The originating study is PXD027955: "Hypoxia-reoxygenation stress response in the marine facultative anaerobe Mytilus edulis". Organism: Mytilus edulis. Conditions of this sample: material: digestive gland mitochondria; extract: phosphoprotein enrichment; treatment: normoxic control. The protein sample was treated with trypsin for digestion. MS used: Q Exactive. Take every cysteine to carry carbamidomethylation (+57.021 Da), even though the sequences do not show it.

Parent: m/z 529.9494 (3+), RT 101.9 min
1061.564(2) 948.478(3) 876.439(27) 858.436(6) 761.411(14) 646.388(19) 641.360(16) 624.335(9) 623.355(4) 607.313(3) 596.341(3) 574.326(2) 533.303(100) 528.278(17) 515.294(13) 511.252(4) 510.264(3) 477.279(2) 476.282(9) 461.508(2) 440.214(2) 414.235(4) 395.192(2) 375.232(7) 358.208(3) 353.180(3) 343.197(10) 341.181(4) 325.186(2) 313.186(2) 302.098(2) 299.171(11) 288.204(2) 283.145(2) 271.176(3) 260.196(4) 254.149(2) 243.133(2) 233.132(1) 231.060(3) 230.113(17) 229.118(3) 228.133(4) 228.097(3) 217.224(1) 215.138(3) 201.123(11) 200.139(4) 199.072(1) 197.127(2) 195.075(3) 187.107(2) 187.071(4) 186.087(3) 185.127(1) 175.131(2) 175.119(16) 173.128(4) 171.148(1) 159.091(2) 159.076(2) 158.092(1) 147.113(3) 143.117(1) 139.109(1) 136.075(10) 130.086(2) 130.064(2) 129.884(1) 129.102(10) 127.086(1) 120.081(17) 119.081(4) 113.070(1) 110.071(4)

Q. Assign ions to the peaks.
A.
158.092	y1-NH3
159.076	internal GT
173.128	internal SI-CO
175.119	y1
185.127	internal LA
186.087	internal AN
187.071	internal AD
200.139	internal NL-CO
201.123	internal SI
228.133	internal NL
229.118	internal DI
230.113	b2
231.060	internal DD
271.176	y2-NH3
288.204	y2
299.171	internal LAN
302.098	internal ADD
313.186	internal QLA
325.186	b3-H2O
343.197	b3
358.208	y3-NH3
375.232	y3
414.235	b4
476.282	y4
510.264	b5-H2O
511.252	b5-NH3
515.294	y5-H2O
528.278	b5
533.303	y5
623.355	b6-H2O
624.335	b6-NH3
641.360	b6
646.388	y6
761.411	y7
858.436	y8-H2O
876.439	y8

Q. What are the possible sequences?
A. TQLANLADDIGTSIR, probability 0.99

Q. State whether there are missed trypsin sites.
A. Missed cleavages: none.

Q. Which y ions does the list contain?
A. y1, y2, y3, y4, y5, y6, y7 and y8.

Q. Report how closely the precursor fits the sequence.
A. By calculation the m/z is 529.9494, which means an error of 0.0 ppm.